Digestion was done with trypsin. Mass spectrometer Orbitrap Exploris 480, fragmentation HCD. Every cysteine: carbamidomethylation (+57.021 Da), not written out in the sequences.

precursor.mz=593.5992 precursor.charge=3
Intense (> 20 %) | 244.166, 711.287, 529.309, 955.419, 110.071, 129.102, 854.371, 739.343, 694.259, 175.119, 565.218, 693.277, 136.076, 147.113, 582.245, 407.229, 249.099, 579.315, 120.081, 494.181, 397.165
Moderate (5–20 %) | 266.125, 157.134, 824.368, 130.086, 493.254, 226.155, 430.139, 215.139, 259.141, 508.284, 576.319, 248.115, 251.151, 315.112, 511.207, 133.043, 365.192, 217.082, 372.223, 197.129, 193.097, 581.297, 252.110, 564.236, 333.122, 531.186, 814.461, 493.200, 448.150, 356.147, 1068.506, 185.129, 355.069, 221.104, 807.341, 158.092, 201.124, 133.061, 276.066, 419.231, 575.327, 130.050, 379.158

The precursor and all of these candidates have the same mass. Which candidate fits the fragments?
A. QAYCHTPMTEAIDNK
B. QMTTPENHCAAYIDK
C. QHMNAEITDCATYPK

Result: C, QHMNAEITDCATYPK.

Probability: 99%
Explained peaks:
mz,ion
110.071,immonium H
129.102,y1-18
130.086,y1-17
133.043,immonium C(cam)
136.076,immonium Y
147.113,y1
197.129,int(IT-18)
215.139,int(IT)
217.082,int(TD)
226.155,y2-18
244.166,y2
248.115,b2-18
249.099,b2-17
266.125,b2
276.066,int(DC)
315.112,int(CAT-18)
333.122,int(CAT)
356.147,b6(2+)
379.158,b3-18
397.165,b3
407.229,y3
448.150,int(TDCA)
493.200,b4-18
494.181,b4-17
511.207,b4
564.236,b5-18
565.218,b5-17
579.315,y5
582.245,b5
693.277,b6-18
694.259,b6-17
711.287,b6
739.343,y6
807.341,b7-17
824.368,b7
854.371,y7
955.419,y8
1068.506,y9